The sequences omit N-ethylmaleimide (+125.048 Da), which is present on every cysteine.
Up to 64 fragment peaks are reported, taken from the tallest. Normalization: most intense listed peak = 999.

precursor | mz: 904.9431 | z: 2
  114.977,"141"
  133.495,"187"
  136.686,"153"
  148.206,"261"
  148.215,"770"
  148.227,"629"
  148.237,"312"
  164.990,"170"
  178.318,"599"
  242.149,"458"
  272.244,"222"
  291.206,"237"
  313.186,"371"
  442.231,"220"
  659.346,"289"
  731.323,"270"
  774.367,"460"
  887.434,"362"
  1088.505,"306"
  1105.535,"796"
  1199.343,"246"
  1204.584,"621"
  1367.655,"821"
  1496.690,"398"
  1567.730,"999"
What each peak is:
b2+	242.149
b3+	313.186
b4+	442.231
y6+	659.346
y7+	774.367
y9-NH3+	1088.505
y9+	1105.535
y10+	1204.584
y11+	1367.655
y12+	1496.690
y13+	1567.730
Peptide call: IQAEYVW[Dioxidation]IDAENGLR [highly likely, 90%]
Formula: C80H121N21O27
Calculated mass: 1807.8741 Da
Intensity explained: 56%
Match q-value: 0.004
Source protein: Glutamine synthetase (RHTO0S_13e04434g, A0A061BC96)
Species: Rhodotorula toruloides
Observed mass: 1807.872 Da
Order not fixed by the main ion series: I1-Q2, W7-I8, A10-R15

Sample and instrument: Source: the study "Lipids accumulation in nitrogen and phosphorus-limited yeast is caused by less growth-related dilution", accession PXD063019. The study's record names Yarrowia lipolytica and Rhodotorula toruloides. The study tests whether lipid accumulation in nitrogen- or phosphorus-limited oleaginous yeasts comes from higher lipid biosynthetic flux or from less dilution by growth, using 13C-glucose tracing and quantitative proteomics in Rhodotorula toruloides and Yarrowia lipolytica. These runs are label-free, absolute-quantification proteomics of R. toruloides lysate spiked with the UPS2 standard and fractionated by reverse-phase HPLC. Enzyme used for proteolysis: trypsin. Fragmentation technique: HCD.